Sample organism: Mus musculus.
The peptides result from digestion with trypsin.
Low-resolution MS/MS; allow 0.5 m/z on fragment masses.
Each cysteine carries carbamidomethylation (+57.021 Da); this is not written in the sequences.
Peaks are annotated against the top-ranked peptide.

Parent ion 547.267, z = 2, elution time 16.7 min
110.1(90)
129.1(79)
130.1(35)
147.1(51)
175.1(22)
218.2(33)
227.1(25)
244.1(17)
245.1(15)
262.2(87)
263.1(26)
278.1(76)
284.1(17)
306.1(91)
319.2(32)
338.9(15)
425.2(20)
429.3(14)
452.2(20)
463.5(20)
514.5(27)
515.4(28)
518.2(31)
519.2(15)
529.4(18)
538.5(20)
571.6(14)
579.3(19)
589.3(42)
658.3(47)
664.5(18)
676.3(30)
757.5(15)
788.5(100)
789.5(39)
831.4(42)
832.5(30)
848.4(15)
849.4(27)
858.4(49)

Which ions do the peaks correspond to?
147.1: y1+, 218.2: y2+, 319.2: y3+, 788.5: y8+, 463.5: y9++, 306.1: b3+, 518.2: b5+, 589.3: b6+, 676.3: b7+, 129.1: y1-H2O+, 244.1: y5-H2O++, 658.3: b7-H2O+, 278.1: a3+, 848.4: a9+, 538.5: precursor-H2O++, 110.1: imm H, 789.5: y8+ M+1

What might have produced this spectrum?
- (pyro)-QGHPDASVTAK (very high)

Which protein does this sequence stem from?
Nascent polypeptide-associated complex subunit alpha, muscle-specific form (Naca, P70670), residues 680 to 690.

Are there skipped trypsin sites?
No.

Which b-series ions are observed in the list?
b3, b5, b6 and b7.